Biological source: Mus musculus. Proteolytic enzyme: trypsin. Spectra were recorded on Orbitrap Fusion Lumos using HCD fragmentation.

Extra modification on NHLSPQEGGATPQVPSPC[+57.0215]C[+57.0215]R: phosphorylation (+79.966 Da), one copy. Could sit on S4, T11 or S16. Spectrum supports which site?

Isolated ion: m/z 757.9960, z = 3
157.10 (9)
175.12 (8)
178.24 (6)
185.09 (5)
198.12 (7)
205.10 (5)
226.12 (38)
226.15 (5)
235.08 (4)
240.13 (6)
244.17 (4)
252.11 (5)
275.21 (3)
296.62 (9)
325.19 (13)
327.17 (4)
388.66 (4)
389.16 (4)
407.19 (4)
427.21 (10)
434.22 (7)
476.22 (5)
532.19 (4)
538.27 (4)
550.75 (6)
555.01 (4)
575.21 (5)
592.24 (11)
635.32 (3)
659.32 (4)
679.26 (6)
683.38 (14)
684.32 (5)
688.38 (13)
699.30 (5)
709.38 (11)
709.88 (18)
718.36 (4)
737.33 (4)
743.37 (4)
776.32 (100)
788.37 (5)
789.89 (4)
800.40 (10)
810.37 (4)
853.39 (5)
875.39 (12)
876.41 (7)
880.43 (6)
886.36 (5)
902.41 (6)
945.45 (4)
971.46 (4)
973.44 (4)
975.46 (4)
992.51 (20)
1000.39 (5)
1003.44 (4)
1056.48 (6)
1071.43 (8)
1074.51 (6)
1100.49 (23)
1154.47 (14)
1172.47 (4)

For b7+ at 886.36, b9+ at 1000.39 and b10+ at 1071.43, S4 gives a match and placement on T11 gives none. S4 accounts for y6+ at 776.32, y7+ at 875.39 and y9+ at 1100.49, which S16 cannot do. Site = S4; peptide = NHLS[+79.9663]PQEGGATPQVPSPC[+57.0215]C[+57.0215]R.

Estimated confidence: confident
Identified fragments: 157.10 is int(PS-CO), 175.12 is y1+, 185.09 is int(PS), 198.12 is int(PQ-CO), 226.12 is int(PQ), 235.08 is b2-NH3+, 252.11 is b2+, 296.62 is y4++, 325.19 is int(PQV), 327.17 is int(TPQ), 388.66 is y6++, 434.22 is b4-H3PO4+, 532.19 is b4+, 550.75 is y9++, 575.21 is y4-NH3+, 592.24 is y4+, 659.32 is b6-H3PO4+, 679.26 is y5+, 699.30 is b13++, 776.32 is y6+, 788.37 is b7-H3PO4+, 875.39 is y7+, 886.36 is b7+, 902.41 is b9-H3PO4+, 973.44 is b10-H3PO4+, 1000.39 is b9+, 1003.44 is y8+, 1071.43 is b10+, 1074.51 is b11-H3PO4+, 1100.49 is y9+, 1154.47 is b11-H2O+, 1172.47 is b11+